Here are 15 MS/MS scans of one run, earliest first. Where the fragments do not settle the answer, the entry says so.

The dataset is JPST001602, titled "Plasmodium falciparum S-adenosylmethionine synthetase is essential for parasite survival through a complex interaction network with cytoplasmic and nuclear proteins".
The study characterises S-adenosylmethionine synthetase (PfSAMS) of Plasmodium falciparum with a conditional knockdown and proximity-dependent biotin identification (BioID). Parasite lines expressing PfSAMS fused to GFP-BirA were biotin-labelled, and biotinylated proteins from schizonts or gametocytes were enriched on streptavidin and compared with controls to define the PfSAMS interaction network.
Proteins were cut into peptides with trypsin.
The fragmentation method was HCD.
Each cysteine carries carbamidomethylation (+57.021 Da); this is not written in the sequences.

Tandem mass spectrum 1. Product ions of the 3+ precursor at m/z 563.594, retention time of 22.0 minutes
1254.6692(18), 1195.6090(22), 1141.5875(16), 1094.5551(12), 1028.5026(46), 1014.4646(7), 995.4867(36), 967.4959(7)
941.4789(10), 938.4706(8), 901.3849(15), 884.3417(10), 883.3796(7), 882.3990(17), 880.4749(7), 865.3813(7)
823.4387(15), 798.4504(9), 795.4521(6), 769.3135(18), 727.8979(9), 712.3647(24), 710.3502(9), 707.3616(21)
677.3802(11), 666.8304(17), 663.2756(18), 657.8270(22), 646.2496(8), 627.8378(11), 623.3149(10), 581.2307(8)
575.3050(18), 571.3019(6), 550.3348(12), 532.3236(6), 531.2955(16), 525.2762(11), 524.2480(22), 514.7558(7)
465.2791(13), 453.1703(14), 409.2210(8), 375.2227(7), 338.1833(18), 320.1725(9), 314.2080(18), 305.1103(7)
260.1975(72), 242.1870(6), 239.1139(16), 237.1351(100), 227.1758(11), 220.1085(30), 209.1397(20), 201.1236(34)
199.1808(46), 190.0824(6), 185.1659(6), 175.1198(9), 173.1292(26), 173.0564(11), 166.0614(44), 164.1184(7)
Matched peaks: 175.1198 y1; 409.2210 y3; 524.2480 y4; 581.2307 b5; 623.3149 y5; 710.3502 y6; 865.3813 b8
Peptide: DVHDNLGNNSVDFSR
Probability: 90%
Formula: C69H105N23O27
Explained intensity: 7%
Order taken from the database: D1-N5, L6-N8, F13-S14
Likely interfering peptide: VHTVLISTQHAEDIK/3 at m/z 564.31, with 237.1351 b2; 260.1975 y2; 338.1833 b3; 375.2227 y3; 550.3348 b5; 575.3050 y5; 712.3647 y6; 1028.5026 y9; 1141.5875 y10; 1254.6692 y11

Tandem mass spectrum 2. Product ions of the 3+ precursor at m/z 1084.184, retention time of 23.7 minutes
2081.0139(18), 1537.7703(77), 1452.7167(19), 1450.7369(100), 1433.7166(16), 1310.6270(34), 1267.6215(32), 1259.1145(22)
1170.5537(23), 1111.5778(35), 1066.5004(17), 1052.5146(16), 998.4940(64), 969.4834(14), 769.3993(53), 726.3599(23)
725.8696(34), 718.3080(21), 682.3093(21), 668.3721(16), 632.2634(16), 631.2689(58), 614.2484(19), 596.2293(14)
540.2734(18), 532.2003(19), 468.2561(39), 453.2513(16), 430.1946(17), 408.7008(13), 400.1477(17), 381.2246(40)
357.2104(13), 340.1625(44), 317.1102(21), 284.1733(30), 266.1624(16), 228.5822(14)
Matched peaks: 266.1624 y2-H2O; 284.1733 y2; 317.1102 b3; 340.1625 internal PNQ; 381.2246 y3; 400.1477 b4-H2O; 430.1946 internal DTNV; 468.2561 y4; 532.2003 b5; 614.2484 b6-NH3; 631.2689 b6; 668.3721 y6; 718.3080 b7; 725.8696 y13^2+; 998.4940 y9; 1111.5778 y10; 1170.5537 b11; 1310.6270 y24^2+; 1433.7166 y13-NH3; 1450.7369 y13; 1537.7703 y14; 2081.0139 y19
Peptide: SNDTNVSPNQINDTNVSPNQINDTTVSPHK
Probability: 90%
Formula: C132H212N42O54
Explained intensity: 70%
Order taken from the database: S1-D3, T4-N5, P8-I11, N12-V16, P18-Q20, N22-T24, T25-V26, H29-K30

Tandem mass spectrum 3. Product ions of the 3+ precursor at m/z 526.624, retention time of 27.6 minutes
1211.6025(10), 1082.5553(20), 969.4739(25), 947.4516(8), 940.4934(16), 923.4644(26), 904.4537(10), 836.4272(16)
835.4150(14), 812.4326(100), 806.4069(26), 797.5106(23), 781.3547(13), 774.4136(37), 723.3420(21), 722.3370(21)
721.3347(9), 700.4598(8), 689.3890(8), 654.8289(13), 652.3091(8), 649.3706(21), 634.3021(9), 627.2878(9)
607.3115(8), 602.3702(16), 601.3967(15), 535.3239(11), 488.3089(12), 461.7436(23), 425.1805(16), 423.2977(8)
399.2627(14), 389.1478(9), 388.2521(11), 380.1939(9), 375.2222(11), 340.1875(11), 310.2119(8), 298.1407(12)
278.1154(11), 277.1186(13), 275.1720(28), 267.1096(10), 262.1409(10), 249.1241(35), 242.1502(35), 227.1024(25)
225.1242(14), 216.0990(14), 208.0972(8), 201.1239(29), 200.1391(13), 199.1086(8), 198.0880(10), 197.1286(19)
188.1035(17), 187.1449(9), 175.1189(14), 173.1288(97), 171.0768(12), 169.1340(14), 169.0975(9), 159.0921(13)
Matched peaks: 262.1409 y2; 267.1096 b2; 375.2222 y3; 380.1939 b3; 399.2627 y7^2+; 488.3089 y4; 601.3967 y5; 634.3021 b6-H2O; 652.3091 b6; 700.4598 y6; 781.3547 b7; 797.5106 y7
Peptide: EHIGSQEPVILIDK
Probability: 90%
Formula: C70H116N18O23
Explained intensity: 13%
Order taken from the database: E1-H2, G4-Q6, D13-K14
Likely interfering peptide: LQYNFIGAK/2 at m/z 527.29, with 242.1502 b2; 275.1720 y3; 535.3239 y5; 649.3706 y6; 812.4326 y7; 836.4272 b7; 940.4934 y8

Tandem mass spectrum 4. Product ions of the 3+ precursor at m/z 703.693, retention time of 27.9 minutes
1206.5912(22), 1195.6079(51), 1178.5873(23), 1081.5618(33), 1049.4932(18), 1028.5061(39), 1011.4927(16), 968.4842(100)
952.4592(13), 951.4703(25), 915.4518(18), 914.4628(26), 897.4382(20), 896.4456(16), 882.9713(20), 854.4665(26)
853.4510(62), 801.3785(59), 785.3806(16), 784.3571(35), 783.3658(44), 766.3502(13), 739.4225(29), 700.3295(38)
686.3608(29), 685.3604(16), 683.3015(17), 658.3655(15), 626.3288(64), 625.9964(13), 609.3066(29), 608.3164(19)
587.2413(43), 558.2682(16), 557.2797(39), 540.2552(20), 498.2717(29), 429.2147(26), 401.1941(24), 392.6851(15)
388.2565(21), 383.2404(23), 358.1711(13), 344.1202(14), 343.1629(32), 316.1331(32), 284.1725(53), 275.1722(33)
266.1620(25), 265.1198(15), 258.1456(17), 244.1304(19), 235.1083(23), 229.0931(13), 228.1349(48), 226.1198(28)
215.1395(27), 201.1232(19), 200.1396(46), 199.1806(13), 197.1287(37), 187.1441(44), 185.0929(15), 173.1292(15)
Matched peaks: 187.1441 internal IT-CO; 197.1287 internal IT-H2O; 200.1396 internal IN-CO; 215.1395 internal IT; 226.1198 b2-H2O; 228.1349 internal IN; 229.0931 internal NN; 244.1304 b2; 266.1620 y2-H2O; 284.1725 y2; 343.1629 internal NDI; 344.1202 internal NND; 358.1711 b3; 383.2404 y3; 401.1941 b7^2+; 498.2717 y4; 587.2413 b5; 608.3164 y5-H2O; 609.3066 y5-NH3; 626.3288 y5; 683.3015 b6-NH3; 700.3295 b6; 739.4225 y6; 783.3658 b7-H2O; 784.3571 b7-NH3; 801.3785 b7; 853.4510 y7; 896.4456 b8-H2O; 897.4382 b8-NH3; 914.4628 b8; 951.4703 y8-NH3; 968.4842 y8; 1011.4927 b9-NH3; 1028.5061 b9; 1081.5618 y9; 1178.5873 y10-NH3; 1195.6079 y10
Peptide: DKNNDITINLDNIQDVHK
Probability: 99%
Formula: C88H145N27O33
Explained intensity: 70%
Order taken from the database: D1-K2, N4-D5, H17-K18

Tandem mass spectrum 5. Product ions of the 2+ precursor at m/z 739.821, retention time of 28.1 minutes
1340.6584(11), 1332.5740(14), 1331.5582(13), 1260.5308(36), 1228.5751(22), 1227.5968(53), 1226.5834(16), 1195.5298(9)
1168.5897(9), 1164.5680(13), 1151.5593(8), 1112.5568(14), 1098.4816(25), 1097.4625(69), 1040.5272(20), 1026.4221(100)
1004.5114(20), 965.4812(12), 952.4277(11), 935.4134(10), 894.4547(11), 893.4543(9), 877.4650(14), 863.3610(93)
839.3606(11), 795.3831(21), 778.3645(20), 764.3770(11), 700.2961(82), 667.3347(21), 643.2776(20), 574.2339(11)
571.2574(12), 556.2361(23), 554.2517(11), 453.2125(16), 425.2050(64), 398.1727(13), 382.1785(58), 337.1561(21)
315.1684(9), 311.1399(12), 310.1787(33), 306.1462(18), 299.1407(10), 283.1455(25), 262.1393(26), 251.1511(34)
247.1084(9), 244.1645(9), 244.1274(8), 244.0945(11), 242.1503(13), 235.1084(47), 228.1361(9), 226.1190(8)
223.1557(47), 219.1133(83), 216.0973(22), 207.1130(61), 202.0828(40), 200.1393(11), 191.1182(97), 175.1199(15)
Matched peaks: 191.1182 a2; 207.1130 internal AY-CO; 219.1133 b2; 235.1084 internal AY; 244.1274 y2-H2O; 262.1393 y2; 306.1462 internal AYA; 382.1785 b3; 398.1727 internal YAY; 425.2050 y3; 453.2125 b4; 556.2361 y4; 643.2776 y5; 700.2961 y6; 863.3610 y7; 1026.4221 y8; 1097.4625 y9; 1260.5308 y10; 1331.5582 y11
Peptide: FAYAYYGSMYDK
Probability: 99%
Formula: C71H91N13O20S
Explained intensity: 55%
Order taken from the database: D11-K12
Likely interfering peptide: TNEDEHLLNENIQIEDYK/3 at m/z 739.68, with 216.0973 b2; 310.1787 y2; 667.3347 y5; 795.3831 y6; 1151.5593 y9; 1195.5298 b10

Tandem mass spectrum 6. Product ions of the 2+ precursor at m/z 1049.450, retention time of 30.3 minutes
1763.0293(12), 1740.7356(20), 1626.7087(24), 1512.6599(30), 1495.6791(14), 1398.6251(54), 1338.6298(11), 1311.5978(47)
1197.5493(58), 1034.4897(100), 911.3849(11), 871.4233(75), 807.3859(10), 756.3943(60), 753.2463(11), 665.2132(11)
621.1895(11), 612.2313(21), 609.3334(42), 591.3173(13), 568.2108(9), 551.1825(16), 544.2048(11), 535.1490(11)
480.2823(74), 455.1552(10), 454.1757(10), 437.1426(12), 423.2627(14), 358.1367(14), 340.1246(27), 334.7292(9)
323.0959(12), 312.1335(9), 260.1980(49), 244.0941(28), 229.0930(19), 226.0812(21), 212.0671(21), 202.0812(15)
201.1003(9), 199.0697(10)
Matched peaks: 201.1003 internal NN-CO; 202.0812 internal NS; 226.0812 b2-H2O; 229.0930 internal NN; 244.0941 b2; 260.1980 y2; 340.1246 b3-H2O; 358.1367 b3; 423.2627 y3; 455.1552 b4-NH3; 480.2823 y4; 568.2108 b5-H2O; 591.3173 y5-H2O; 609.3334 y5; 756.3943 y6; 871.4233 y7; 1034.4897 y8; 1197.5493 y9; 1311.5978 y10; 1398.6251 y11; 1512.6599 y12; 1626.7087 y13; 1740.7356 y14
Peptide: ENNNNNSNYYDFEGYIK
Probability: 99%
Formula: C91H124N24O34
Explained intensity: 78%
Order taken from the database: E1-N2, I16-K17

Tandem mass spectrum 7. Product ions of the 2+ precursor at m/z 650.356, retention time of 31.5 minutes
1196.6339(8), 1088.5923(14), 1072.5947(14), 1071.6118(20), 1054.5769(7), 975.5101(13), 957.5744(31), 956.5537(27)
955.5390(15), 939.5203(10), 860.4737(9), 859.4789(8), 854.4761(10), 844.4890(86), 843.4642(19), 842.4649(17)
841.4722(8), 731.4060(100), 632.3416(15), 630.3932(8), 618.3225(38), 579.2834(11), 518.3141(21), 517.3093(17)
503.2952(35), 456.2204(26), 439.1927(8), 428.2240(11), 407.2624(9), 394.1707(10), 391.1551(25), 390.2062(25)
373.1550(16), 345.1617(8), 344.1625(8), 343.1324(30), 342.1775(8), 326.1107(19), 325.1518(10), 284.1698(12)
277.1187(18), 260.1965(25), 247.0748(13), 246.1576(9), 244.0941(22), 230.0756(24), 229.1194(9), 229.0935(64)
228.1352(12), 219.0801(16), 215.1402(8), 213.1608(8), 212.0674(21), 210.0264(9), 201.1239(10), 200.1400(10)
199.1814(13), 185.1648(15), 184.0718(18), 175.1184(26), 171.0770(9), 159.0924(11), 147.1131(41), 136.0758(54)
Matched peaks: 175.1184 y1; 200.1400 internal NL-CO; 201.1239 internal ID-CO; 212.0674 b2-NH3; 215.1402 internal IT; 228.1352 internal NL; 229.0935 b2; 229.1194 internal ID; 326.1107 b3-NH3; 342.1775 internal NNL; 343.1324 b3; 390.2062 y3; 428.2240 a4; 439.1927 b4-NH3; 456.2204 b4; 503.2952 y4; 618.3225 y5; 731.4060 y6; 844.4890 y7; 957.5744 y8; 1054.5769 y9-NH3; 1071.6118 y9
Peptide: NNNLIIDITNR
Probability: 99%
Formula: C54H94N18O19
Explained intensity: 48%
Order taken from the database: T9-N10

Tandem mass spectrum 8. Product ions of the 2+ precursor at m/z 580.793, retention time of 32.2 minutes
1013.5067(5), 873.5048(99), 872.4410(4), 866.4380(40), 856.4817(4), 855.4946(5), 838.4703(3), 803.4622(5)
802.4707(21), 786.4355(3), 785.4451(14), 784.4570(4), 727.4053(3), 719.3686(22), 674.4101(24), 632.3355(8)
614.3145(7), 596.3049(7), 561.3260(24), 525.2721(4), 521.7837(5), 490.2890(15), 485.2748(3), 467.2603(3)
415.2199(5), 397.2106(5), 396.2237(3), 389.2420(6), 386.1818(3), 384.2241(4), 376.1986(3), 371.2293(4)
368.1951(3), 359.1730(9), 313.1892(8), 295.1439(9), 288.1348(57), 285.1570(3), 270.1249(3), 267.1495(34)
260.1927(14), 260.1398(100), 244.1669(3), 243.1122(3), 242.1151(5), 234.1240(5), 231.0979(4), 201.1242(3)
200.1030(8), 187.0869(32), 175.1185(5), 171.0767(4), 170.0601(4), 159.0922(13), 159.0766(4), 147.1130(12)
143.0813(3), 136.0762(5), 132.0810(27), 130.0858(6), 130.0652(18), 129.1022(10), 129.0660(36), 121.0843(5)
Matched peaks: 175.1185 y1; 267.1495 a2; 295.1439 b2; 632.3355 y5; 719.3686 y6; 866.4380 y7; 1013.5067 y8
Peptide: FFFSSELQR
Probability: 99%
Formula: C55H77N13O15
Explained intensity: 15%
Order taken from the database: S5-Q8
Likely interfering peptide: TWAQLATELK/2 at m/z 580.82, with 147.1130 y1; 288.1348 b2; 359.1730 b3; 389.2420 y3; 490.2890 y4; 561.3260 y5; 674.4101 y6; 802.4707 y7; 873.5048 y8

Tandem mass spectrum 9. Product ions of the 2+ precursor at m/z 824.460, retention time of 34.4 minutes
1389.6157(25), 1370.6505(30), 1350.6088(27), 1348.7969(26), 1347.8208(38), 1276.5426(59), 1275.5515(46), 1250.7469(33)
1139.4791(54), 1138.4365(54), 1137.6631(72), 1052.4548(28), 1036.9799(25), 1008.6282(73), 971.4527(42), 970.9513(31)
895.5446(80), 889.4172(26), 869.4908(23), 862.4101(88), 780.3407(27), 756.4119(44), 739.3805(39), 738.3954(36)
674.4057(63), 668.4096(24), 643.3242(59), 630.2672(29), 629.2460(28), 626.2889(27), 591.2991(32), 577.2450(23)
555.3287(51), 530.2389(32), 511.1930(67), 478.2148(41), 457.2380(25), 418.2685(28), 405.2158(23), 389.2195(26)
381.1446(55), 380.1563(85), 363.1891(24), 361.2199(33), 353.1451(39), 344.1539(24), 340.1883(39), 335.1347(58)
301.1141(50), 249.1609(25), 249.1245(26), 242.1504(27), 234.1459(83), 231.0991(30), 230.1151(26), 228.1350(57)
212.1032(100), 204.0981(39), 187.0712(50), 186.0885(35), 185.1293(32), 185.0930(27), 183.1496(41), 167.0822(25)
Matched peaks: 186.0885 b2; 301.1141 b3; 340.1883 internal PLE; 380.1563 b4-H2O; 381.1446 b4-NH3; 418.2685 y4; 555.3287 y5; 668.4096 y6; 674.4057 y12^2+; 895.5446 y8; 1008.6282 y9; 1137.6631 y10; 1250.7469 y11; 1347.8208 y12
Peptide: ANDPLEINLIHSALK
Probability: 99%
Formula: C73H122N20O23
Explained intensity: 28%
Order taken from the database: A1-N2, N8-L9, S12-K15

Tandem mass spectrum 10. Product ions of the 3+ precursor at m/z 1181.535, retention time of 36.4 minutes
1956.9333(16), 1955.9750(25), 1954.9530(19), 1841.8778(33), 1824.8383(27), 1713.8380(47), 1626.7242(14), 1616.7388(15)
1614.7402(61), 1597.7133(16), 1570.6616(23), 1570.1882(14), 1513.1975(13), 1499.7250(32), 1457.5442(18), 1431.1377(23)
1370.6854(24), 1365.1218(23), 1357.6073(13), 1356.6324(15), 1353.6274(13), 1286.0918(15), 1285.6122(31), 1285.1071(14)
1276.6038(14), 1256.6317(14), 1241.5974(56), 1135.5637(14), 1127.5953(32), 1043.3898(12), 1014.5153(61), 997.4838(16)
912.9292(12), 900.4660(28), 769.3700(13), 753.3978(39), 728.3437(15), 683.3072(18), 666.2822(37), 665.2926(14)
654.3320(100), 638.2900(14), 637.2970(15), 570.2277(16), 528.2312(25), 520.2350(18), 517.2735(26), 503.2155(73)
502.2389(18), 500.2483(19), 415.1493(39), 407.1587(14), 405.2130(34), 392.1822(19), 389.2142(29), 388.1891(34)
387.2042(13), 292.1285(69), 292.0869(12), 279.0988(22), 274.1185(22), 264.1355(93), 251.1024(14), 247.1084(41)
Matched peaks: 251.1024 internal DY-CO; 264.1355 a2; 274.1185 b2-H2O; 279.0988 internal DY; 292.1285 b2; 387.2042 b3-H2O; 388.1891 b3-NH3; 389.2142 y3; 392.1822 internal YID; 405.2130 b3; 415.1493 internal PDSD; 500.2483 y4-NH3; 502.2389 b4-H2O; 503.2155 b4-NH3; 517.2735 y4; 520.2350 b4; 528.2312 internal PDSDI; 637.2970 y5-NH3; 654.3320 y5; 665.2926 b5-H2O; 666.2822 b5-NH3; 683.3072 b5; 753.3978 y6; 900.4660 y7; 912.9292 y15-NH3^2+; 997.4838 y8-NH3; 1014.5153 y8; 1043.3898 b8-H2O; 1127.5953 y9; 1135.5637 y19^2+; 1241.5974 y21^2+; 1256.6317 y10; 1276.6038 y22-NH3^2+; 1285.1071 y22^2+; 1285.6122 y22^2+ isotope; 1356.6324 y23-NH3^2+; 1365.1218 y23^2+; 1370.6854 y11; 1457.5442 b12-H2O; 1499.7250 y12; 1597.7133 y13-NH3; 1614.7402 y13; 1713.8380 y14; 1824.8383 y15-NH3; 1841.8778 y15; 1954.9530 y16
Peptide: QYIDYMCSPDSDILQVDENEINFVHQNQK
Probability: 99%
Formula: C152H228N40O54S2
Explained intensity: 82%
Order taken from the database: Q1-Y2, P9-D10, S11-I13, N27-K29

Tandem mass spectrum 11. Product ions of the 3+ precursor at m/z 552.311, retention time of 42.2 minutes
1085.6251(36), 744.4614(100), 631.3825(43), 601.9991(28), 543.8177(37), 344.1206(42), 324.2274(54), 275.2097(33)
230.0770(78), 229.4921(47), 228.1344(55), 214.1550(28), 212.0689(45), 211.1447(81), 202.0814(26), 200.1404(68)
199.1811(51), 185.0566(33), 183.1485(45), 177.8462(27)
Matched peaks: 200.1404 internal NI-CO; 202.0814 a2; 212.0689 b2-H2O; 228.1344 internal NI; 230.0770 b2; 275.2097 y2; 344.1206 b3; 631.3825 y5; 744.4614 y6; 1085.6251 y9
Peptide: DNNIINNLIQDLKK
Probability: 90%
Formula: C71H123N21O24
Explained intensity: 55%
Order taken from the database: D1-N2, N6-L8, Q10-L12

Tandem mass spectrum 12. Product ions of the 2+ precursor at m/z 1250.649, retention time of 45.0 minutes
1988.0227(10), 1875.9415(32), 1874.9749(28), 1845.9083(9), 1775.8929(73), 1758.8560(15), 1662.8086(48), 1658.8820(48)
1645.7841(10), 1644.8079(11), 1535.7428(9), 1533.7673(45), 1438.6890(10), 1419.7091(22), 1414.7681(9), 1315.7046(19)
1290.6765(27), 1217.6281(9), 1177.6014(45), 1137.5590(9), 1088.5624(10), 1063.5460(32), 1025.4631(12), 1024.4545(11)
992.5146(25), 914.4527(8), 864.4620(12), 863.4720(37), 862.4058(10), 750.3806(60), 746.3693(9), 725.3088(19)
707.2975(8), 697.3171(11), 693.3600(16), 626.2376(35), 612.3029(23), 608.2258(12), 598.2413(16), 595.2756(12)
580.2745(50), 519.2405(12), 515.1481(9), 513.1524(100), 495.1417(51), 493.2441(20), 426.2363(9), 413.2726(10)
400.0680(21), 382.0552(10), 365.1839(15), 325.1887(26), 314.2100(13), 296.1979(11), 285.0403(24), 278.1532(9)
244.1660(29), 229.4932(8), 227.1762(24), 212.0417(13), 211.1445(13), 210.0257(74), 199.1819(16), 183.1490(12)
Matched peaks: 244.1660 y2; 914.4527 y17-NH3^2+; 1088.5624 y10; 1315.7046 y12; 1414.7681 y13; 1658.8820 y15
Peptide: VMPLNTGEPFVVQDIDAMSVLPK
Probability: 60%
Runners-up: something unlisted 40%

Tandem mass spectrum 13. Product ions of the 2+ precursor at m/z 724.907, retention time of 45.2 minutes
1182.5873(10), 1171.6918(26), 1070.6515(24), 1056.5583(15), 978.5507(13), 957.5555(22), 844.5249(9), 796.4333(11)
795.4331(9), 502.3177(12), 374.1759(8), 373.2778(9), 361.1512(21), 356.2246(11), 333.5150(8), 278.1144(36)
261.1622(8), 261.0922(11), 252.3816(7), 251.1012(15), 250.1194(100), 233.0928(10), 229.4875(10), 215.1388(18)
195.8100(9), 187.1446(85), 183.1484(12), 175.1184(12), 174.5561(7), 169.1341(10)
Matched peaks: 187.1446 internal TL-CO; 215.1388 internal TL; 250.1194 a2; 278.1144 b2; 361.1512 b3-H2O; 373.2778 y3; 502.3177 y4; 957.5555 y8; 1070.6515 y9; 1171.6918 y10
Peptide: NYTLNDLIELIK
Probability: 90%
Formula: C66H109N15O21
Explained intensity: 63%
Order taken from the database: N1-Y2, N5-I8, L10-K12

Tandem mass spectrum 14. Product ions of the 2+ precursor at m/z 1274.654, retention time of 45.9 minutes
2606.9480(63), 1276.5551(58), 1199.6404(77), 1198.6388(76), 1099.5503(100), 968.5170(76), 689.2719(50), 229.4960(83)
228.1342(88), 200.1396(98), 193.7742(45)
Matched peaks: 200.1396 a2; 228.1342 b2; 968.5170 y8; 1099.5503 y9; 1198.6388 y10; 1199.6404 y10 isotope
Peptide: NIETYFNNQLIVMGYNNFILK
Probability: 60%
Runners-up: something unlisted 40%

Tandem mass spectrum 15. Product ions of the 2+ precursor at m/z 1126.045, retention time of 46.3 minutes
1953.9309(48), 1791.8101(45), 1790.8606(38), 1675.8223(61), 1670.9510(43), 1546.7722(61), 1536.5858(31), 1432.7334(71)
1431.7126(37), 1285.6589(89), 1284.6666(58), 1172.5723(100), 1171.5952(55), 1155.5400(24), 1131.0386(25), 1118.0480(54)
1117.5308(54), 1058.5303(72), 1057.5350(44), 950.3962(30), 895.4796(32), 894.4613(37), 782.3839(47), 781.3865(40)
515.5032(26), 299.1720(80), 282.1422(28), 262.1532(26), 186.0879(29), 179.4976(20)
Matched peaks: 186.0879 b2; 262.1532 y2; 282.1422 b3-NH3; 299.1720 b3; 781.3865 y6; 894.4613 y7; 950.3962 b8-NH3; 1057.5350 y8; 1117.5308 p-NH3^2+; 1171.5952 y9; 1284.6666 y10; 1285.6589 y10 isotope; 1431.7126 y11
Peptide: QGLYDENFLNYLNEYLSR
Probability: 99%
Formula: C102H147N25O33
Explained intensity: 43%
Order taken from the database: Q1-G2, Y4-N7, N13-L16, S17-R18